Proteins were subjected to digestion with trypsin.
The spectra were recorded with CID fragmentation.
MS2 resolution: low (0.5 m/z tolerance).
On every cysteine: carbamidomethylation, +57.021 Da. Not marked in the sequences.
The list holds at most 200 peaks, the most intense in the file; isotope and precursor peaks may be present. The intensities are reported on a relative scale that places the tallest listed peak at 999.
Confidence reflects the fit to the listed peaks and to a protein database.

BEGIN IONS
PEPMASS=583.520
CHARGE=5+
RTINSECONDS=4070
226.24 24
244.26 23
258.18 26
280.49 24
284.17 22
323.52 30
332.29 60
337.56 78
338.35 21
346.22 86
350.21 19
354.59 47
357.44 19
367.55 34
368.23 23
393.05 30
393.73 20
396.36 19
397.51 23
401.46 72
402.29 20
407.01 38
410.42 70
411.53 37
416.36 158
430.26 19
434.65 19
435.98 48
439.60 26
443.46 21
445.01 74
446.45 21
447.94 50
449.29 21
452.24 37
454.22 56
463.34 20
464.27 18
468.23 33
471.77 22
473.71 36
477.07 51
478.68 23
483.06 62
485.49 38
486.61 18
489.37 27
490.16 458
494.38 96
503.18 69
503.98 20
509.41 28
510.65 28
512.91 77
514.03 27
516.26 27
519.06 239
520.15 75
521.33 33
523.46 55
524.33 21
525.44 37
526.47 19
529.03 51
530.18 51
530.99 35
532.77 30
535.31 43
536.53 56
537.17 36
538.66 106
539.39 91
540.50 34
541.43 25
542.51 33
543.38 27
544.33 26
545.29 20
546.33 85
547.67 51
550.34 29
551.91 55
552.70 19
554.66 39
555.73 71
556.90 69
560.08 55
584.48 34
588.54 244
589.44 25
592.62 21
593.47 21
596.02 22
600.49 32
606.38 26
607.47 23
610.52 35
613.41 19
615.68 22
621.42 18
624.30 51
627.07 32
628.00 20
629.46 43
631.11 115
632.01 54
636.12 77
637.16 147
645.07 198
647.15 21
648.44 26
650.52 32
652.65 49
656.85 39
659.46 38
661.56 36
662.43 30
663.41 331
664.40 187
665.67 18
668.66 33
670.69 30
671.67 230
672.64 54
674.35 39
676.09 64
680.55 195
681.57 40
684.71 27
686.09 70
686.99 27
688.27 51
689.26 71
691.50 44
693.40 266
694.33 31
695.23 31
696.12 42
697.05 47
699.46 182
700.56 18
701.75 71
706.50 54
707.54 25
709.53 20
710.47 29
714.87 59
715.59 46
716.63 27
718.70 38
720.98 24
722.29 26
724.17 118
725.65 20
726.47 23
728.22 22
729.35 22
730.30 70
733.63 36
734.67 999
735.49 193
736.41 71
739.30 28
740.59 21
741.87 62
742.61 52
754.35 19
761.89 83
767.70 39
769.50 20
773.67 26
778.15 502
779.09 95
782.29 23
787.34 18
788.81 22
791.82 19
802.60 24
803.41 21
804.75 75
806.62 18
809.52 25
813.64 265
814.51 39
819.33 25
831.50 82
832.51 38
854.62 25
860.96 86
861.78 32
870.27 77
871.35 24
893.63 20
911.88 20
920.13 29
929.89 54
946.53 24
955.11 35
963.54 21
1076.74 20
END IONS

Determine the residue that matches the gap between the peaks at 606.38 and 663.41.
The difference is 57.03, which corresponds to glycine (G), residue mass 57.02.

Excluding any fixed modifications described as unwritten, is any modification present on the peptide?
No, there is none to report.

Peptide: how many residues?
A total of 27 residues.

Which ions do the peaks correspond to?
y4+ at 535.31, y5+ +A at 606.38, y6+ +G at 663.41, y8+ +PA at 831.50, y8++ at 416.36, y13++ at 734.67, y13+++ at 490.16, y14++ +S at 778.15, y14+++ at 519.06, y15++ +A at 813.64, y18+++ +AVL at 637.16, b6++ at 346.22, b10++ at 538.66, b11++ +V at 588.54, b12++ +L at 645.07, b13++ +A at 680.55, b14++ +S at 724.17, y16-H2O++ at 860.96, b13-H2O++ at 671.67, y6+ isotope at 664.40, y8+ isotope at 832.51

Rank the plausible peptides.
QHTPNLQSVAVLASPWKPQPAGAFQLK (0.99)